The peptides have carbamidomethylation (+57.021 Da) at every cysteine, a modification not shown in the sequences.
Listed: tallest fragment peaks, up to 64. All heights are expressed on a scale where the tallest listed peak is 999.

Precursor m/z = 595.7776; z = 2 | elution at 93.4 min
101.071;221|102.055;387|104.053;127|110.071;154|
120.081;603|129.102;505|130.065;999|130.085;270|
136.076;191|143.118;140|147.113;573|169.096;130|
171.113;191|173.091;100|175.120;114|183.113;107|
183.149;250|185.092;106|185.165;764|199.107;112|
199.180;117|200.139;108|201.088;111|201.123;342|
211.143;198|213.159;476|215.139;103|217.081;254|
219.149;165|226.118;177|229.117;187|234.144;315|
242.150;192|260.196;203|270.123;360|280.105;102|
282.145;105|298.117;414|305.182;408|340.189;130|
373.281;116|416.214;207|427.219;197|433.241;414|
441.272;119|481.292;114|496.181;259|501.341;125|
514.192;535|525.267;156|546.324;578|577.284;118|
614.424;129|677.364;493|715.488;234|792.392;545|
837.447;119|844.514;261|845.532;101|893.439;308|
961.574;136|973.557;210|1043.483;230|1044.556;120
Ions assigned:
101.071 Imm-Q
104.053 Imm-M
129.102 y1-18
130.085 y1-17
147.113 y1
234.144 y2
270.123 a2
280.105 b2-18
298.117 b2
305.182 y3
416.214 y4-17
433.241 y4
496.181 b4-18
514.192 b4
546.324 y5
677.364 y6
792.392 y7
893.439 y8
Sequence: [Gln->pyro-Glu]-QWTDMLQASK - near certain
Calculated monoisotopic mass: 1189.5438 Da
Precursor mass error: -2.6 ppm
Measured neutral mass: 1189.541 Da
Another precursor seems to contribute: VIVEPTTAEETLQILK, charge 3, m/z 595.34; its peaks: b2 213.159, y2 260.196, y3 373.281, b4 441.272, y4 501.341, y5 614.424, y7 844.514, y8 973.557

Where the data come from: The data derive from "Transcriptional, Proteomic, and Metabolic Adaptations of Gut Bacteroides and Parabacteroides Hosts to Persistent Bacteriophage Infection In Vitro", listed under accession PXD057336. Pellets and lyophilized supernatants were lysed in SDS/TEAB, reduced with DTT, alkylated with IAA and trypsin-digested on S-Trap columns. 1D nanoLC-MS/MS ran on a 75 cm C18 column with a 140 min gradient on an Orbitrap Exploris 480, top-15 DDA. The enzyme used for digestion was trypsin. Peptides were fragmented with HCD and the spectra were recorded on Orbitrap Exploris 480.